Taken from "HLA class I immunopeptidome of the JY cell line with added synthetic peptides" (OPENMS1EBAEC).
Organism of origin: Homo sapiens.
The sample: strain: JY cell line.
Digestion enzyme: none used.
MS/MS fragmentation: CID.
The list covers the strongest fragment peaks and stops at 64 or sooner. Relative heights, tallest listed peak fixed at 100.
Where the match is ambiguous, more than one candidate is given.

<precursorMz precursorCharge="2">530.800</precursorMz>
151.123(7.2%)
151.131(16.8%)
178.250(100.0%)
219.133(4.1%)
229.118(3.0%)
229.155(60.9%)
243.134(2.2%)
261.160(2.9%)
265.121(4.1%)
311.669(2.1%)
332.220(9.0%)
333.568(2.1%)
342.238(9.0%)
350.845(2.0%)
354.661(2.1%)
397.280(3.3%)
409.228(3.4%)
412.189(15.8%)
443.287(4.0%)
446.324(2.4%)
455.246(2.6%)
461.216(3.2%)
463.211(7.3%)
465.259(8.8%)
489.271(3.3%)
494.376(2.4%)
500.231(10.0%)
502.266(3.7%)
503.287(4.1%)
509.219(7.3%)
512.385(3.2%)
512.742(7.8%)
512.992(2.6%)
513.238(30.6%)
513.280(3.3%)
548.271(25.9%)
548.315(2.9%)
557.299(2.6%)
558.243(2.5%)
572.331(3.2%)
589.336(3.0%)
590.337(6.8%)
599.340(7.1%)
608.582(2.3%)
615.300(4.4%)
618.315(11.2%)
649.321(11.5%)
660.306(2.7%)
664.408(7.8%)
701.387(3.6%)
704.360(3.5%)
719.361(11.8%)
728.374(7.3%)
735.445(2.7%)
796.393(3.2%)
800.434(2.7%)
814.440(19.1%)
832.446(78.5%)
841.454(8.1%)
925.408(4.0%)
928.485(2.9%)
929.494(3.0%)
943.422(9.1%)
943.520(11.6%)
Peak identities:
y2 229.155
b2 261.160
y3 342.238
y4 443.287
b4 489.271
y5 572.331
b5 618.315
b6 719.361
y7 800.434
b7-H2O 814.440
b7 832.446
b8 929.494
Possible identities: {"FIVEETLPL": 0.99}
Modified residues: none; Share of listed intensity explained: 34%; Source protein: Zinc finger protein 460 (ZNF460, Q14592); Protein positions: 554-562; Protein's organism: Homo sapiens; Order taken from the database: F1-I2, V3-E4
Probably mixed in: ALTDFTFM[+15.9949]V/2 at m/z 530.75, with y2 265.121, y3 412.189, y4 513.238, b5 548.271, b6 649.321, y5 660.306, b7 796.393, b8 943.422